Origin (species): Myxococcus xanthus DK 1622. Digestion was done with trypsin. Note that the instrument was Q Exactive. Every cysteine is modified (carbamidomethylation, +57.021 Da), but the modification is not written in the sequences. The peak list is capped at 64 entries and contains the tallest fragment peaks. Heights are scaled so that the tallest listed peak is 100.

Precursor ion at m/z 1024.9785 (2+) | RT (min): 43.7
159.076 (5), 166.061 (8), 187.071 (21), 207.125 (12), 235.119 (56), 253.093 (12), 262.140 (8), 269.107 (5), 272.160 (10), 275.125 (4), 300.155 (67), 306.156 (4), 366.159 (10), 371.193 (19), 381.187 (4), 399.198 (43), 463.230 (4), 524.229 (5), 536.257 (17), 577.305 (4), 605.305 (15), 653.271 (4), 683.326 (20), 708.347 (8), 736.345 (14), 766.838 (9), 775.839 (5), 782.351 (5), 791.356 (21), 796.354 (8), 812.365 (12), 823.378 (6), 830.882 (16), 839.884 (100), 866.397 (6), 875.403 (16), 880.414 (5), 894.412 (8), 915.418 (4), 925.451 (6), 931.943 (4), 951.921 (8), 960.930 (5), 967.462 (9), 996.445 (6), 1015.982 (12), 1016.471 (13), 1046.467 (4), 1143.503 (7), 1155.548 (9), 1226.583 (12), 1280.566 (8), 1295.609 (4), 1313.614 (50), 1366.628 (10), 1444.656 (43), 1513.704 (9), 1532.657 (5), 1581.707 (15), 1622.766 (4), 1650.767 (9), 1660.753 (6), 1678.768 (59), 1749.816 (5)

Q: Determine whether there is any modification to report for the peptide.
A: Modifications to report: none.

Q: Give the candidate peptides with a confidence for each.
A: DALAPHMSAETLEFHHDK 0.99

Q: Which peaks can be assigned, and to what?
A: 159.076 a(2); 187.071 b(2); 207.125 int PH-CO; 235.119 int PH; 253.093 int HD; 262.140 y(2); 269.107 int HM; 272.160 a(3); 275.125 int HH; 300.155 b(3); 306.156 int APH; 366.159 int PHM; 371.193 b(4); 381.187 y(3)-H2O; 399.198 y(3); 524.229 int PHMSA; 536.257 y(4); 577.305 a(6); 605.305 b(6); 653.271 int PHMSAE; 683.326 y(5); 708.347 a(7); 736.345 b(7); 782.351 y(13)-H2O^2+; 791.356 y(13)^2+; 812.365 y(6); 823.378 b(8); 830.882 y(14)-H2O^2+; 839.884 y(14)^2+; 866.397 y(15)-H2O^2+; 875.403 y(15)^2+; 894.412 b(9); 925.451 y(7); 931.943 y(16)^2+; 951.921 b(17)^2+; 967.462 y(17)^2+; 1015.982 prec-H2O^2+; 1016.471 prec-NH3^2+; 1155.548 y(9); 1226.583 y(10); 1295.609 y(11)-H2O; 1313.614 y(11); 1366.628 b(13); 1444.656 y(12); 1513.704 b(14); 1581.707 y(13); 1622.766 a(15); 1650.767 b(15); 1660.753 y(14)-H2O; 1678.768 y(14); 1749.816 y(15)

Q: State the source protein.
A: Superoxide dismutase (sodB, Q1D2Y6), residues 13 to 30.

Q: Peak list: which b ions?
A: b2, b3, b4, b6, b7, b8, b9, b13, b14, b15 and b17.

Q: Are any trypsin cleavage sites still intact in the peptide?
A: Count: 0.

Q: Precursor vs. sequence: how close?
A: From the calculated m/z, 1024.9784, an error of +0.1 ppm follows.